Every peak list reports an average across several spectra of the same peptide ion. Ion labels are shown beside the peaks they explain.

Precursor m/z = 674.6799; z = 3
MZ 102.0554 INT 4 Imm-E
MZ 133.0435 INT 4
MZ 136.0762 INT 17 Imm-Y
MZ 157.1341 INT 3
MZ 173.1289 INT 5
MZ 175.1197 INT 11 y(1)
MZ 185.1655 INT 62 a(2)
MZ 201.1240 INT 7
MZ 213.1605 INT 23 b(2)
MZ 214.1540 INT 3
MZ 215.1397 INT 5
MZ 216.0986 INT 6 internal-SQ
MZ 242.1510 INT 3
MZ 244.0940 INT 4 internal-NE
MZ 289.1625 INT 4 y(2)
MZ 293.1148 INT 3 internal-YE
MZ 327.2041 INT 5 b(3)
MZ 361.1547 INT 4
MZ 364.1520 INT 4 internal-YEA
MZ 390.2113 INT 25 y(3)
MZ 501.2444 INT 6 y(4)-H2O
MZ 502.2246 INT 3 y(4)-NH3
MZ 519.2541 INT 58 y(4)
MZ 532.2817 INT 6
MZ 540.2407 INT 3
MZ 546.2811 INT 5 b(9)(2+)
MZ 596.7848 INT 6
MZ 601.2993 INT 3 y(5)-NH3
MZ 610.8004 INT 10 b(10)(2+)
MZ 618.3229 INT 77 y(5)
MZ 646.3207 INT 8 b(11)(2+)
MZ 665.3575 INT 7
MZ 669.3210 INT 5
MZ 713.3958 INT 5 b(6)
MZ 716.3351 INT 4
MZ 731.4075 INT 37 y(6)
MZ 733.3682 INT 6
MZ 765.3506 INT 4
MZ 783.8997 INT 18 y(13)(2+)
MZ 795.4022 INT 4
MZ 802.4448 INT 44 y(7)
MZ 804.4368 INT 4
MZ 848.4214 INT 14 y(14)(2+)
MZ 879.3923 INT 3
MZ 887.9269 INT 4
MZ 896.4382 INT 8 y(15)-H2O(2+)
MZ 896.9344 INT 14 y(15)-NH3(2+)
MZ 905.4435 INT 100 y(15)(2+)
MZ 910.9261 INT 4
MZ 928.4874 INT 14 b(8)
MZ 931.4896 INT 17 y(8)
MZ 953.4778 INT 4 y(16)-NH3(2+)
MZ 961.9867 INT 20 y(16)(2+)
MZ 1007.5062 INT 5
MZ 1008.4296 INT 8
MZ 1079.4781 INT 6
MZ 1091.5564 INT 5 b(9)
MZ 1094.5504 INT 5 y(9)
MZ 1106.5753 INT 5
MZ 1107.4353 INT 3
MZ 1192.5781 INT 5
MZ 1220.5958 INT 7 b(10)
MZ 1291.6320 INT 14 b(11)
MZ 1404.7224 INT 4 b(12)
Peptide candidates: {"VLNETRSQYEALVETNR": "firm"}
Elemental formula: C85H140N26O31
Calculated monoisotopic mass: 2021.0178 Da
Explained intensity: 84%

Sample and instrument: Sampled organism(s): Homo sapiens. Fragmentation by HCD.